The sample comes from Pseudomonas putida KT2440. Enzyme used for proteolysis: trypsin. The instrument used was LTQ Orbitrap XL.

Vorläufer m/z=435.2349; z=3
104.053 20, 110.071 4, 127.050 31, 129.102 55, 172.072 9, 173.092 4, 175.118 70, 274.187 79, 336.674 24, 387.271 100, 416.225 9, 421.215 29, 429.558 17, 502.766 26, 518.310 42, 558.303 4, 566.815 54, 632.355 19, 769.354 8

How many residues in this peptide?
Peptide length = 11 residues.

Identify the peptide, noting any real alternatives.
- GNKRTDNMIVR	confident

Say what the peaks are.
immonium M (104.053) | b2 (172.072) | y1 (175.118) | y2 (274.187) | b6^2 (336.674) | y3 (387.271) | y10^3 (416.225) | precursor-NH3^3 (429.558) | y8^2 (502.766) | y4 (518.310) | y9-NH3^2 (558.303) | y9^2 (566.815) | y5 (632.355) | b7-NH3 (769.354)